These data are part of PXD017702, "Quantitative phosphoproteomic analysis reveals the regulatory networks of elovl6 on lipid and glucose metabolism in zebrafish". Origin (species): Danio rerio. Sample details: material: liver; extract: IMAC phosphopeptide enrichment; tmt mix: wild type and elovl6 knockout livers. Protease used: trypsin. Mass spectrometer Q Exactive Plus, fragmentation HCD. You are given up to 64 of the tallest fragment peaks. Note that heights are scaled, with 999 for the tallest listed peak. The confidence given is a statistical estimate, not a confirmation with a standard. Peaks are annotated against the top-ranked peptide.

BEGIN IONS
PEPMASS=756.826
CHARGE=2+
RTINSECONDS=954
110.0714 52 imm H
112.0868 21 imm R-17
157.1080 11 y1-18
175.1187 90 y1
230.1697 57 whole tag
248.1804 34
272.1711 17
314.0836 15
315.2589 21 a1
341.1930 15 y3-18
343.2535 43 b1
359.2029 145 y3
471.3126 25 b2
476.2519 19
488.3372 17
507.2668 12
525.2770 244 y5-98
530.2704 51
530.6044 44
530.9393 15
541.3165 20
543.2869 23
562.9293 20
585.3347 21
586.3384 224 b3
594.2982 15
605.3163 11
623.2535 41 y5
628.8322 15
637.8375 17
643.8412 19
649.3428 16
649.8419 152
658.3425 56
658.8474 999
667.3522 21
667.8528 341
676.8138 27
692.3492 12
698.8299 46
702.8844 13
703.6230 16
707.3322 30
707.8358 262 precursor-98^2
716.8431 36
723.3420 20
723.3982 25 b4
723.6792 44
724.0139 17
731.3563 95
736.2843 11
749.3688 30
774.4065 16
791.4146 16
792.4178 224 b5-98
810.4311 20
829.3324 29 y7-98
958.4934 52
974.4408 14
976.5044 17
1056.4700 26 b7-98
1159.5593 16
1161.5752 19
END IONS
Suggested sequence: [+229.1629]-LQDHS[+79.9663]PS[+79.9663]PSR - 0.95 or [+229.1629]-LQDHS[+79.9663]PSPS[+79.9663]R - 0.05
Mods: a TMT 6/10/11-plex tag on the N-terminus, phosphorylation on S5 and phosphorylation on S7
Formula: C54[13C]4H96N17[15N]O25P2
Theoretical neutral mass: 1511.6374 Da
Explained intensity: 38%
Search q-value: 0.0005
Neutral mass: 1511.637 Da